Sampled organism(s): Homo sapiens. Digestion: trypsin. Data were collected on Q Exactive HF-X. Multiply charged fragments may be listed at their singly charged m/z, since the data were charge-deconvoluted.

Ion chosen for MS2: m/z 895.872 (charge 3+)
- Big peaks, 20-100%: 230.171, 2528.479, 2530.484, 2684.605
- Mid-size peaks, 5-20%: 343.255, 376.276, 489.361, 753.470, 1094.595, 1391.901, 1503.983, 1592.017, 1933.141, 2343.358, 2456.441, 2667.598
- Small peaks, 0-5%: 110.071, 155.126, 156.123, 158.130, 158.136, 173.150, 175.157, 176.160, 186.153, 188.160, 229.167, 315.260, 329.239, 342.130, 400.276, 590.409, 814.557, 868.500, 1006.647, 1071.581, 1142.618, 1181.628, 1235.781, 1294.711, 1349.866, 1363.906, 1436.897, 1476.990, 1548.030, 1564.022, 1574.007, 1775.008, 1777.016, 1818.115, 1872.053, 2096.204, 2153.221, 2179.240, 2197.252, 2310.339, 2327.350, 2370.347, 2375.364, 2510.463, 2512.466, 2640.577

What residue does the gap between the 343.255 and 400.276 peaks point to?
Measured gap 57.021 versus residue mass 57.021: a match to glycine (G).

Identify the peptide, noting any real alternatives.
  [TMT6plex]-LGGK[TMT6plex]GYK[TMT6plex]LSPEDYTLK[TMT6plex] (99%)

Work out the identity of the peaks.
intact tag 230.171
a1 315.260
internal PED 342.130
b1 343.255
y1 376.276
b2 400.276
y2 489.361
y3 590.409
y4 753.470
b4 814.557
y5 868.500
y7 1094.595
y8 1181.628
y9 1294.711
a7 1363.906
b7 1391.901
a9 1564.022
b9-H2O 1574.007
b9 1592.017
b11 1818.115
y12 1872.053
b12 1933.141
b13 2096.204
b14-H2O 2179.240
b14 2197.252
b15 2310.339
y15 2343.358

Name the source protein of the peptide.
Cathepsin D (CTSD, P07339), residues 342 to 357.

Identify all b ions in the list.
b1, b2, b4, b7, b9, b11, b12, b13, b14 and b15.